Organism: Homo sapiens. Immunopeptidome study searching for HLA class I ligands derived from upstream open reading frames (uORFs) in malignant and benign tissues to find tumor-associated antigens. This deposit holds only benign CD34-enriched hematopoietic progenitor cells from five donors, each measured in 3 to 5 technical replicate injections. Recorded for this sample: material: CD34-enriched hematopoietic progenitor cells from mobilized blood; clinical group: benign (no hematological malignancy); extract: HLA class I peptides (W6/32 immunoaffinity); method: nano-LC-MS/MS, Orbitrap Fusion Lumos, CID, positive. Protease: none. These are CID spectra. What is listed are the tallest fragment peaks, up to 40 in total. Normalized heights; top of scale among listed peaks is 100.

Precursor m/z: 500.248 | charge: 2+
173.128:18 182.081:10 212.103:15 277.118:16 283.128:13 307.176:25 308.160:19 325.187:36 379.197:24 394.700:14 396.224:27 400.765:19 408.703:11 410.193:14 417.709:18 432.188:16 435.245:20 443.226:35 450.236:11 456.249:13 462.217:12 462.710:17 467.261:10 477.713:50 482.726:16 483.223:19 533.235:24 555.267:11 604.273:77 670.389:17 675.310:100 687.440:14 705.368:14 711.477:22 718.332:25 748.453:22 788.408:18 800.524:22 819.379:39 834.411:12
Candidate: NPLAATHEF - 99%
Formula: C45H66N12O14
Theoretical neutral mass: 998.4821 Da
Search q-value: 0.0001
Protein: Zinc finger CCCH domain-containing protein 7B (ZC3H7B, Q9UGR2)
Location: 413-421
Taxon: Homo sapiens
Residues whose order the peaks leave open: none
Peak annotations: 212.103 is b2; 277.118 is y2-18; 307.176 is b3-18; 308.160 is b3-17; 325.187 is b3; 379.197 is b4-17; 394.700 is y7(2+); 396.224 is b4; 408.703 is b8-18(2+); 417.709 is b8(2+); 432.188 is y3; 443.226 is y8(2+); 450.236 is b5-17; 467.261 is b5; 533.235 is y4; 604.273 is y5; 675.310 is y6; 705.368 is b7; 834.411 is b8